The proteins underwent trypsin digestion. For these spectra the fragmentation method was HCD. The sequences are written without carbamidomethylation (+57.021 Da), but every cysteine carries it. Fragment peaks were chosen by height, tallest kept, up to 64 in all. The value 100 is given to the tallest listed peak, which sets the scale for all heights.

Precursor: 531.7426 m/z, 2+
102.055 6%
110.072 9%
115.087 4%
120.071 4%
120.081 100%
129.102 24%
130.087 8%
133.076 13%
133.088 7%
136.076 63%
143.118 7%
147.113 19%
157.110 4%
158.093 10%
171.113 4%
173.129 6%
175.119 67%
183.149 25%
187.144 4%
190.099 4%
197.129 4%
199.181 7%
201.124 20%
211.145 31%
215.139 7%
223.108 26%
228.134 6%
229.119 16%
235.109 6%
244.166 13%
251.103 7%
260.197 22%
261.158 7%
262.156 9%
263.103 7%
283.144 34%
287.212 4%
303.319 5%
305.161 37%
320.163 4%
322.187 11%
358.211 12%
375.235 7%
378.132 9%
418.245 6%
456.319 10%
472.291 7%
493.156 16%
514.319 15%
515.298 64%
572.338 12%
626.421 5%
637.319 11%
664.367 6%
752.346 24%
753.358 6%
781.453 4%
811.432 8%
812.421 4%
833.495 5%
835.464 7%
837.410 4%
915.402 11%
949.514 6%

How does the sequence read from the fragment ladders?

Since the precursor at m/z 531.7426 has charge 2+, its neutral mass is 1061.471 Da.

y ladder as read from the C-terminus, with water plus a proton (19.018) as the base:
y1 147.113: +128.095 = K
y2 260.197: +113.084 = L/I
y? 637.319: +377.122 = an open gap
y? 752.346: +115.027 = D
y? 915.402: +163.056 = Y
Last y ion to whole peptide (MH+): 147.08 = F

From these steps alone: FYD<gap 377.122>LK. Mass does not tell L from I, so L stands for either.

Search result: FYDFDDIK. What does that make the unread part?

- FDD: calculated 377.122, observed 377.122
Calculated mass 1061.471 Da; observed 1061.471 Da.

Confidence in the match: 0.95
Peak assignments: 147.113 y1 | 260.197 y2 | 637.319 y5 | 752.346 y6 | 915.402 y7 | 129.102 y1-H2O | 130.087 y1-NH3 | 283.144 a2 | 378.132 internal-DFD | 493.156 internal-DFDD | 120.081 F immonium | 136.076 Y immonium